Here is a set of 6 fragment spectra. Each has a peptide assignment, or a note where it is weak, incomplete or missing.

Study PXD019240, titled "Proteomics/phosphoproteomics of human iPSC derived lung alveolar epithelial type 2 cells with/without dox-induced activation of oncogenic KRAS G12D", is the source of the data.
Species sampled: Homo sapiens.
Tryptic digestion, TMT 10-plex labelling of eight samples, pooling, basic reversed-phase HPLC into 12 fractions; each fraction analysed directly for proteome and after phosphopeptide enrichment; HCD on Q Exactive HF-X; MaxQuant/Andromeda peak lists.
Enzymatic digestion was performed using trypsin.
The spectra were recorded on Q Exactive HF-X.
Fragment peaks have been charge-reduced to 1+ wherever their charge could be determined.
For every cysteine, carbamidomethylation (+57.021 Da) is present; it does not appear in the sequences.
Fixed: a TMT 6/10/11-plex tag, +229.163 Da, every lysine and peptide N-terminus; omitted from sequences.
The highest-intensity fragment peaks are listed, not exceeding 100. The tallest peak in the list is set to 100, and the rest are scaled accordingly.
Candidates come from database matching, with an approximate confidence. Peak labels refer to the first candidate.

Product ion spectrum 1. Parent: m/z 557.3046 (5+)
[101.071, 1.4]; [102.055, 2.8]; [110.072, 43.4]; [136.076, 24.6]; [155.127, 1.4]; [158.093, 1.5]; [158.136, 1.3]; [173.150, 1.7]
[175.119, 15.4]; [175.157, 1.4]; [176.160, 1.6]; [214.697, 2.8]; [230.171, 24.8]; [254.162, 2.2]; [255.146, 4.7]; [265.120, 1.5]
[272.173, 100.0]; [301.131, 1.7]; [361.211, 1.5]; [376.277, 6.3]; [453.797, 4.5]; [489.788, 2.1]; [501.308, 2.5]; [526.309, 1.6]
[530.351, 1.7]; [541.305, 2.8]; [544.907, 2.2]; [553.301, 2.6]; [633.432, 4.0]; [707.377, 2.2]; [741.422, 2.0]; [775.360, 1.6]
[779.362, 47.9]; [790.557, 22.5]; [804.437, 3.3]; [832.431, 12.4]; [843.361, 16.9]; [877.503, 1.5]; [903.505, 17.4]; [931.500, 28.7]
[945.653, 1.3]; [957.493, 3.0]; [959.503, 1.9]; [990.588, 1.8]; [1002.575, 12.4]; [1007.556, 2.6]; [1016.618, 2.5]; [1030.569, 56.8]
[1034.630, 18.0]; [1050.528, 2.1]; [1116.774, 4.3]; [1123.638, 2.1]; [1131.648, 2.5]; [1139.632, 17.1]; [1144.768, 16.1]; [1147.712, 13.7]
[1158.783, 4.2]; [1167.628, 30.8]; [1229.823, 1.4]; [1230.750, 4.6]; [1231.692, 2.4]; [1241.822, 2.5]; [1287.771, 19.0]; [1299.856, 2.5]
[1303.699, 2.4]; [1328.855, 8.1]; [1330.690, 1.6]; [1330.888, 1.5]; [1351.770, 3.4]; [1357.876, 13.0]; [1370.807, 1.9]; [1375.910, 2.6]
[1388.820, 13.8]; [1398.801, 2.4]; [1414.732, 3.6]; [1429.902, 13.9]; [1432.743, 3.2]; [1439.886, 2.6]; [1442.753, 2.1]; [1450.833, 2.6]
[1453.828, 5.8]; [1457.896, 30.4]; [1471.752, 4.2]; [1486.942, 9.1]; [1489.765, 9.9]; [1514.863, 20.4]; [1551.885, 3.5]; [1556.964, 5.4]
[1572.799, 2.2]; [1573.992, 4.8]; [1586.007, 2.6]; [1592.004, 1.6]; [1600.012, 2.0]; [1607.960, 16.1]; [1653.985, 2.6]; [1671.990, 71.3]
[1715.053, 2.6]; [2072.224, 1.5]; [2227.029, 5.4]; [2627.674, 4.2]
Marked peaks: 101.07 (imm Q), 102.06 (imm E), 110.07 (imm H), 136.08 (imm Y), 230.17 (whole tag), 376.28 (y1), 790.56 (y3), 804.44 (a5), 832.43 (b5), 903.51 (a6), 931.50 (b6), 1002.58 (a7), 1016.62 (y5-H2O), 1030.57 (b7), 1034.63 (y5), 1139.63 (a8), 1147.71 (y6), 1167.63 (b8), 1230.75 (y7-CH4SO), 1287.77 (y8-CH4SO), 1330.69 (b9), 1351.77 (y8), 1388.82 (y9-CH4SO), 1551.89 (y10-CH4SO)
Proposed sequence: RGQTCVVHYTGM[Oxidation]LEDGKK (very strong, 99%)

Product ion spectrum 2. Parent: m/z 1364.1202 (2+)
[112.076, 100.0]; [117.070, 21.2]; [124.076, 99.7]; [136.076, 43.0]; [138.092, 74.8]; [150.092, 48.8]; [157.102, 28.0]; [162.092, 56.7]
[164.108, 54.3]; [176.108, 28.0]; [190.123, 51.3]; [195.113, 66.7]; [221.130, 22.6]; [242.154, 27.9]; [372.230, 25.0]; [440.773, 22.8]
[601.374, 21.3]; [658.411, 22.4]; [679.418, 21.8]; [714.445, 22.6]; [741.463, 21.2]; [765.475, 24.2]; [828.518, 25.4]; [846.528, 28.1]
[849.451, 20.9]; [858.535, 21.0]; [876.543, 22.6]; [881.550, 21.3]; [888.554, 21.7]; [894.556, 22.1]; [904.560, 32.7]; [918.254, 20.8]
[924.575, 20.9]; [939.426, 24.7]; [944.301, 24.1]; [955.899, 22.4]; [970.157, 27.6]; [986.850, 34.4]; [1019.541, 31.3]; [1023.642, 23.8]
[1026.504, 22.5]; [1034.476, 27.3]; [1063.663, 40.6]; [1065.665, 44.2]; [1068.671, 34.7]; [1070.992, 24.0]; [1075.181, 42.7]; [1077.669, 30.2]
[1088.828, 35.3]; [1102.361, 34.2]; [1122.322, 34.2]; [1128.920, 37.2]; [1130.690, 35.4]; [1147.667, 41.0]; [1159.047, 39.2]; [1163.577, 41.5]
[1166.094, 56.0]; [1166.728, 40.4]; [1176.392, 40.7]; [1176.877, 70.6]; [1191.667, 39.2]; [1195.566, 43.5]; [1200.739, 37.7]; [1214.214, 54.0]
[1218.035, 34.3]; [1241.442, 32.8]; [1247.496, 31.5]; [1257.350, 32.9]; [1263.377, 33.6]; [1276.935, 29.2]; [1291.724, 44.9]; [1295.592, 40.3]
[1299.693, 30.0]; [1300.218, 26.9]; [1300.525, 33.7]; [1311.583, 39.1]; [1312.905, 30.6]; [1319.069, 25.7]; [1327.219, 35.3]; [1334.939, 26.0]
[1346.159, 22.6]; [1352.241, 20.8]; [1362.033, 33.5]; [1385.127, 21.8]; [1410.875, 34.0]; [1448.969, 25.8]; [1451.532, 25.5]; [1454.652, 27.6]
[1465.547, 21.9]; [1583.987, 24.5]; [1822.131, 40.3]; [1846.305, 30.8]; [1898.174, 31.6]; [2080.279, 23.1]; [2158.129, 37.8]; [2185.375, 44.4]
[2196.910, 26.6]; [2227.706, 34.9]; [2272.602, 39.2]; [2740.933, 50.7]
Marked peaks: no assignments
Proposed sequence: unidentified

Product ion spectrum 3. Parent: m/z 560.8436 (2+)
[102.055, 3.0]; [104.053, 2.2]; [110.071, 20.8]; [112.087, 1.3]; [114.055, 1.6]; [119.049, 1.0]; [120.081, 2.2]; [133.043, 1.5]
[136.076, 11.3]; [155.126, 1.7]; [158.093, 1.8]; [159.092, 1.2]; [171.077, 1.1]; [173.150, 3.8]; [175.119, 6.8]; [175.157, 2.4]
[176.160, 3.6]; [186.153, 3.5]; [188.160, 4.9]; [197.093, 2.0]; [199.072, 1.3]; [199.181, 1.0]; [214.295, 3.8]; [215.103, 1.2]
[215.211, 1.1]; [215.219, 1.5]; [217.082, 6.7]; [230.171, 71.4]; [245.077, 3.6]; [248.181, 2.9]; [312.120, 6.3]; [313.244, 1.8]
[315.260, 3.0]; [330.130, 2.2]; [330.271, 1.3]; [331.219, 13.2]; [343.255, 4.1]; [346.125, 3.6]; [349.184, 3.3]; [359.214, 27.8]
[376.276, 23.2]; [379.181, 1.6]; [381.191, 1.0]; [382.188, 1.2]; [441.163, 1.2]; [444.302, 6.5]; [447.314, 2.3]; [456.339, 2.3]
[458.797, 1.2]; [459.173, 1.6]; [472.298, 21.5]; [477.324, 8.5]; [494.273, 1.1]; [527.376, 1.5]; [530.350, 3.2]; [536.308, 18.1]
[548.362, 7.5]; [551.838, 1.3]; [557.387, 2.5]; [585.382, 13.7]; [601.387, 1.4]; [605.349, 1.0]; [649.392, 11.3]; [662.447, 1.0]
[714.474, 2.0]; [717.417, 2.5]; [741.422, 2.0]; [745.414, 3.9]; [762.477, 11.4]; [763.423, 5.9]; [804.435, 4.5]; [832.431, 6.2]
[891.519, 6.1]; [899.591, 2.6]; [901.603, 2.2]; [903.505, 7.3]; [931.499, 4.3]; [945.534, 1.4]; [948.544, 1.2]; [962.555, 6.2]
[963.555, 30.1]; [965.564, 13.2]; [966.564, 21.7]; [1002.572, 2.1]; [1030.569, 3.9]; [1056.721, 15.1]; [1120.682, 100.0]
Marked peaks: no assignments
Proposed sequence: none found

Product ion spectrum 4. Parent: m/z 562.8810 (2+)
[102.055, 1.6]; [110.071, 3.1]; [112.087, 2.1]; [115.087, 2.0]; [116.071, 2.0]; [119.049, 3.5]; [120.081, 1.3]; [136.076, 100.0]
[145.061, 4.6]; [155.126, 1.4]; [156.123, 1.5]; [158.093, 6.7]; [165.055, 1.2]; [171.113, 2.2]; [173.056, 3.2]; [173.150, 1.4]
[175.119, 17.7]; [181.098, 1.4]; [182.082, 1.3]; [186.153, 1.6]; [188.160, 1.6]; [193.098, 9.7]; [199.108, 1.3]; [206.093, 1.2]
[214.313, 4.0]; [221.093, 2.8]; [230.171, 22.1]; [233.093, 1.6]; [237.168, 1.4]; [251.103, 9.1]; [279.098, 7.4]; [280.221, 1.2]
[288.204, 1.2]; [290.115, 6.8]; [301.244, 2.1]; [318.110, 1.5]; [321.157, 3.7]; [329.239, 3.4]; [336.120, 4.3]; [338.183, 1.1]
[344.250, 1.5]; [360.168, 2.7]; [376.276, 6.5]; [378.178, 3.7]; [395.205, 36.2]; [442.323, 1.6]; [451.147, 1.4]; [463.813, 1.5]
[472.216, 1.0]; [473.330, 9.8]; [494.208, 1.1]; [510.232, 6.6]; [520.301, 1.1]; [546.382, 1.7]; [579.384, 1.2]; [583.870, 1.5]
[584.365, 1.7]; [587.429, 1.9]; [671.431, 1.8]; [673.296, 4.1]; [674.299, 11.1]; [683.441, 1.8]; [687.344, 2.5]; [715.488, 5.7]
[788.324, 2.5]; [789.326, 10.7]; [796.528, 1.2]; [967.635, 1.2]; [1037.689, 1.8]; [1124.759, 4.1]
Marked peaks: no assignments
Proposed sequence: none found

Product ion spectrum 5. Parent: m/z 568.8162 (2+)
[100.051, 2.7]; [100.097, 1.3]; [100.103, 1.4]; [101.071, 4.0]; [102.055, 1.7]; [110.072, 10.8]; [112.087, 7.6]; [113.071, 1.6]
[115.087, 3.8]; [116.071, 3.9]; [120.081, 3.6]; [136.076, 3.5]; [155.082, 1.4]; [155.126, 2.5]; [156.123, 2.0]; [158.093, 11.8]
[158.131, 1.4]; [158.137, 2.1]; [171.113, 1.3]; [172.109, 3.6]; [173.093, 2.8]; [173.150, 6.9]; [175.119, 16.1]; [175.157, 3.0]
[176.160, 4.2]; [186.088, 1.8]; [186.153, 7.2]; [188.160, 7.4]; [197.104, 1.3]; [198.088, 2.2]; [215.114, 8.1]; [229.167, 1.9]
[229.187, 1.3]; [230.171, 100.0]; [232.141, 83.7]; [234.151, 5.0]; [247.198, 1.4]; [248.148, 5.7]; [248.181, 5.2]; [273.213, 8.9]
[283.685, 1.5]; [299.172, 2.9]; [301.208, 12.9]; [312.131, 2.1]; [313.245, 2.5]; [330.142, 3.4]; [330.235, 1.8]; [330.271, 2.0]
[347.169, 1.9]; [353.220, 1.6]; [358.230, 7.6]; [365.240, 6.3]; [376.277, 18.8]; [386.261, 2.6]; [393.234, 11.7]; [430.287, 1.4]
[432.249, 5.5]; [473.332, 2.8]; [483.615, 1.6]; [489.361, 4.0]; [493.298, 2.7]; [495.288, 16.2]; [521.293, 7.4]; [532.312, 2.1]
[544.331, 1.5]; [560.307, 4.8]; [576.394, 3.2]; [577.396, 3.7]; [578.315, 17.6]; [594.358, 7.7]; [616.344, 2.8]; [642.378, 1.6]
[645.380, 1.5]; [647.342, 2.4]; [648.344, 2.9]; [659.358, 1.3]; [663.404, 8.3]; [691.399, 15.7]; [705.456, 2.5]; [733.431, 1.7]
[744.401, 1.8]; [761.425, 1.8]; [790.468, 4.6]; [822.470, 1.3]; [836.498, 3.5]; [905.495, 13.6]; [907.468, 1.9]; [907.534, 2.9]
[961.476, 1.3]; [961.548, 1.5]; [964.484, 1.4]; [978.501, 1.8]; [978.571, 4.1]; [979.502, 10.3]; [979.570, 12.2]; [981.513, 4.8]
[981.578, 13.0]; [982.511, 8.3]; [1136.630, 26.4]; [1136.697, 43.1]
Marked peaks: 101.07 (imm Q), 112.09 (imm R-NH3), 136.08 (imm Y), 158.09 (y1-NH3), 175.12 (y1), 215.11 (y2-NH3), 230.17 (whole tag), 232.14 (y2), 299.17 (int. QGL), 330.14 (y3-NH3), 347.17 (y3), 365.24 (a1), 393.23 (b1), 493.30 (a2), 521.29 (b2), 560.31 (precursor-NH3++), 578.32 (b3), 616.34 (y6), 663.40 (a4), 691.40 (b4), 744.40 (y7), 790.47 (b5), 905.50 (b6), 1136.63 (precursor)
Proposed sequence: YQGLVDGR (strong, 90%)

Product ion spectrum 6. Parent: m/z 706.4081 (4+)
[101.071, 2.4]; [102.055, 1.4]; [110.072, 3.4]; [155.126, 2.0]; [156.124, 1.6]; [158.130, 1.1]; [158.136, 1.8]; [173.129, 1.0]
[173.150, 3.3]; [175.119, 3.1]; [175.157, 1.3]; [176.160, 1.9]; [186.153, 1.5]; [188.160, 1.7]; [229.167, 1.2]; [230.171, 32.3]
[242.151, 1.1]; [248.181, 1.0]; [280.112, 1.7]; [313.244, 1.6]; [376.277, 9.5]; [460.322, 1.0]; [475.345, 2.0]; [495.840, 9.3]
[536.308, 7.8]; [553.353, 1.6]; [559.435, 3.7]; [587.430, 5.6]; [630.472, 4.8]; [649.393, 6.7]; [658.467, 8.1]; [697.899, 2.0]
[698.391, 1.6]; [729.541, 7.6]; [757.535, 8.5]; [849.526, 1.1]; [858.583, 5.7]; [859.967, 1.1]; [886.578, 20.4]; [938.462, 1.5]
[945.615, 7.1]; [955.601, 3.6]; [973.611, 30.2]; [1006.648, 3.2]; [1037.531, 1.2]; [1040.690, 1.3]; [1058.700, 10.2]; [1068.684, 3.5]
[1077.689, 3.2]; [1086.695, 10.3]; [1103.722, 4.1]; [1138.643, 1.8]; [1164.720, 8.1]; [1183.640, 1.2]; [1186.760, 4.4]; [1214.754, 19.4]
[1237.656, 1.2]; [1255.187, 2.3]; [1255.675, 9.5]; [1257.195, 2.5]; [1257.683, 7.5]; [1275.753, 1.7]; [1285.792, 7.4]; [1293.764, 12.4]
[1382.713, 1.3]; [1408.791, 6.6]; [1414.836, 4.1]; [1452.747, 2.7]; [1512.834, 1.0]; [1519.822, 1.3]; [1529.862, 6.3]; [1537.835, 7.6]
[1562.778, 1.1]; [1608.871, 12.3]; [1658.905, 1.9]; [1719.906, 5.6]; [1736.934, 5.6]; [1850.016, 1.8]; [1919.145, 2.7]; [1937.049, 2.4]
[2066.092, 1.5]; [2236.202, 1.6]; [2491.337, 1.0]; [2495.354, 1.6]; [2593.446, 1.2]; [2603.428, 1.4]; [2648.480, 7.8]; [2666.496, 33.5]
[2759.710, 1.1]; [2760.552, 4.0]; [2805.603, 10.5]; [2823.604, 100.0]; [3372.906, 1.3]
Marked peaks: 101.07 (imm Q), 102.06 (imm E), 230.17 (whole tag), 242.15 (int. IQ), 376.28 (y1), 536.31 (y2), 559.44 (a1), 587.43 (b1), 630.47 (a2), 649.39 (y3), 658.47 (b2), 729.54 (a3), 757.54 (b3), 858.58 (a4), 859.97 (y11-H2O++), 886.58 (b4), 945.62 (a5), 955.60 (b5-H2O), 973.61 (b5), 1006.65 (y4), 1058.70 (a6), 1068.68 (b6-H2O), 1077.69 (y5), 1086.70 (b6), 1164.72 (y6), 1186.76 (a7), 1214.75 (b7), 1275.75 (y7-H2O), 1285.79 (b8), 1293.76 (y7), 1408.79 (y8), 1414.84 (b9), 1512.83 (b10-NH3), 1519.82 (y9-H2O), 1529.86 (b10), 1537.84 (y9), 1608.87 (y10), 1658.91 (b11), 1719.91 (y11-NH3), 1736.93 (y11), 1850.02 (y12), 1937.05 (y13), 2066.09 (y14), 2236.20 (y16)
Proposed sequence: KAVESIQAEDESAKLCK (very strong, 99%)